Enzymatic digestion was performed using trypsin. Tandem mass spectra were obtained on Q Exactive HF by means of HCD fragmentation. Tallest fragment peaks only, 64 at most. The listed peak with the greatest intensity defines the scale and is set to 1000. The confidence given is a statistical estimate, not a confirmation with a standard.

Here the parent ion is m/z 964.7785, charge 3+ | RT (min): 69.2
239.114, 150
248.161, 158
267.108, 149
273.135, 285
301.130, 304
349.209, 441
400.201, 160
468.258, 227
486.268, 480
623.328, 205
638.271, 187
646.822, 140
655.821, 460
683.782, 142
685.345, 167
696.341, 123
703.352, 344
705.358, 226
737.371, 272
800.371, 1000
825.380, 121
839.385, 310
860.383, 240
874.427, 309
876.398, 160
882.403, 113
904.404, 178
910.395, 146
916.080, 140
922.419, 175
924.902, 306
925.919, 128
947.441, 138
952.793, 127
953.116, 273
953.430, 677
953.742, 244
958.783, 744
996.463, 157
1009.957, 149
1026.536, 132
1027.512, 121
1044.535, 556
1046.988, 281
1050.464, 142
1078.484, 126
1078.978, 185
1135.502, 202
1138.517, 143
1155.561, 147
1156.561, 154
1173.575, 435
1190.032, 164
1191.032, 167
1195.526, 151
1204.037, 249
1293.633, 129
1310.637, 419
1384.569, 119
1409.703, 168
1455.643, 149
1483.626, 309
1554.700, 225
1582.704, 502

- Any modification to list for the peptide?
  Yep: deamidation on N6 and carbamidomethylation on C10.

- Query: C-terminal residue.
  Residue: lysine (K).

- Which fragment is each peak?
  800.37 -> b6, 958.78 -> prec-H2O^3, 1044.54 -> y9, 1582.70 -> b13, 486.27 -> y4, 655.82 -> y11^2, 349.21 -> y3, 1173.58 -> y10, 1310.64 -> y11, 874.43 -> y7, 1483.63 -> b12, 924.90 -> b15^2, 301.13 -> b2, 273.14 -> a2, 1046.99 -> y18^2, 737.37 -> y6, 1204.04 -> b20^2, 860.38 -> b14^2, 468.26 -> y4-H2O, 705.36 -> y12^2, 1554.70 -> a13, 623.33 -> y5, 1135.50 -> b19^2, 1078.98 -> b18^2 isotope, 1409.70 -> y12, 685.35 -> b5, 400.20 -> b3, 248.16 -> y2, 1156.56 -> y10-NH3, 1195.53 -> b20-NH3^2, 239.11 -> int HT, 1455.64 -> a12, 267.11 -> int HE, 1009.96 -> b17^2, 1155.56 -> y10-H2O, 1050.46 -> b8, 683.78 -> b11-H2O^2, 646.82 -> y11-H2O^2, 1026.54 -> y9-H2O, 1078.48 -> b18^2, 1027.51 -> y9-NH3, 1384.57 -> b11

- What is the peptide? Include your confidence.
  #1 NWVERN[+0.9840]SYSC[+57.0215]SVVHEGLHNHHTTK, probability 99%

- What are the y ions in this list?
  y2, y3, y4, y5, y6, y7, y9, y10, y11, y12 and y18.

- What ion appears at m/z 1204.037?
  m/z 1204.037, ion b20^2, the first 20 residues (NWVERNSYSCSVVHEGLHNH), charge 2+.

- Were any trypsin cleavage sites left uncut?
  The missed-cleavage count is 1, with no cut after R5.

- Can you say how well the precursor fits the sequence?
  The expected m/z is 964.7792, making the error -0.7 ppm.